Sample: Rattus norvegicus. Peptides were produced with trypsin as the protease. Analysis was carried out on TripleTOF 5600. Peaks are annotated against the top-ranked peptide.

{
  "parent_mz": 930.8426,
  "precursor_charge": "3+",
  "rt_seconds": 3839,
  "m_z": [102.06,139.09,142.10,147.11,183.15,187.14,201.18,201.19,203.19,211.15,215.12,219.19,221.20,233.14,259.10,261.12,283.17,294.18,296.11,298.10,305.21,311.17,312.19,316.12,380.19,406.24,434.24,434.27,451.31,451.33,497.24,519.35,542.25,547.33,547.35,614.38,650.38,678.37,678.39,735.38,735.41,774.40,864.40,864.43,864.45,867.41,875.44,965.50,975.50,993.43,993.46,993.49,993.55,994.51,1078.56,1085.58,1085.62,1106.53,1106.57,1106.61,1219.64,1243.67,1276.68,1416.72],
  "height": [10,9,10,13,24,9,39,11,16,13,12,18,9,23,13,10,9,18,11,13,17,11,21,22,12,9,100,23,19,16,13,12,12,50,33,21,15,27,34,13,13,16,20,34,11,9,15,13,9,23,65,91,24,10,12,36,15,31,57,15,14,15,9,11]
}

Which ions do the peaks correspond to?
102.06,imm. E
312.19,int. PLT
316.12,int. GEE
519.35,a2
547.35,b2
614.38,y2
650.38,a3
678.39,b3
735.41,b4
774.40,y3
864.45,b5
993.49,b6
1085.58,y6
1106.57,b7
1219.64,b8
1243.67,y8
1276.68,b9
1416.72,b11-H2O

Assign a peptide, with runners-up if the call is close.
[iTRAQ8plex]-ELMGEEILGASLSAPLTC[Carbamidomethyl]YK[iTRAQ8plex]
Assignment confidence: very strong, 99%

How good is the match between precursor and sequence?
The calculated m/z is 930.8341, so the error is +9.1 ppm.

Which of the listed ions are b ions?
b2, b3, b4, b5, b6, b7, b8 and b9.